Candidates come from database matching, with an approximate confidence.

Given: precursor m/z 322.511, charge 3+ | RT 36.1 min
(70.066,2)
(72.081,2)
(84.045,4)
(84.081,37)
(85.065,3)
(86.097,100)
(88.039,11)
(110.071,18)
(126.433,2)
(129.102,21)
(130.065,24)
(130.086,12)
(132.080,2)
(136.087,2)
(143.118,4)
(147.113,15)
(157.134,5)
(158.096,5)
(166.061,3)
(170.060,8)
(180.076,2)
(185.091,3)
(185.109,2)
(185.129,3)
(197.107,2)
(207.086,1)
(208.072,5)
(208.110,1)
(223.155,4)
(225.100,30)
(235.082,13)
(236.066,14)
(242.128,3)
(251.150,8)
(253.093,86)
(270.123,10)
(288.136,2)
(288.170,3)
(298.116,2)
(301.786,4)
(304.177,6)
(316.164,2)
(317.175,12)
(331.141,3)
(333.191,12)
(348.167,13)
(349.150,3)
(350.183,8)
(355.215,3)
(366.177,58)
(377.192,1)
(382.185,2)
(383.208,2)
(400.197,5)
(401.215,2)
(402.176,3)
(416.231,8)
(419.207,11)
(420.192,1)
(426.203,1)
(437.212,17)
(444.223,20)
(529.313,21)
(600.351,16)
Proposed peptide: DHLALT[Dehydrated]WK, 0.75; else DHLAIT[Dehydrated]WK, 0.15
Leucine and isoleucine cannot be told apart here.
Labelled peaks (top candidate):
| m/z | ion |
|---|---|
| 84.081 | imm K-NH3 |
| 86.097 | imm L/I |
| 88.039 | a1 |
| 110.071 | imm H |
| 129.102 | y1-H2O |
| 130.086 | y1-NH3 |
| 147.113 | y1 |
| 157.134 | internal LA-CO |
| 185.129 | internal LA |
| 223.155 | internal HL-CO |
| 225.100 | a2 |
| 235.082 | b2-H2O |
| 242.128 | internal T[Dehydrated]W-CO |
| 251.150 | internal HL |
| 253.093 | b2 |
| 270.123 | internal T[Dehydrated]W |
| 316.164 | y2-NH3 |
| 317.175 | b6++ |
| 333.191 | y2 |
| 348.167 | b3-H2O |
| 366.177 | b3 |
| 383.208 | internal LT[Dehydrated]W |
| 416.231 | y3 |
| 419.207 | b4-H2O |
| 437.212 | b4 |
| 529.313 | y4 |
| 600.351 | y5 |

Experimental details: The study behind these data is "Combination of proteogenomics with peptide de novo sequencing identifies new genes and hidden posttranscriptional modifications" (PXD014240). The sample analysed here came from Sordaria macrospora. Sample conditions: strain: R19027 (wild type); genotype: wild type; genome: PRJNA391581; material: mycelium; time: 7 days; medium: BMM liquid medium; method: trypsin digestion, pH 8. The proteins underwent trypsin digestion.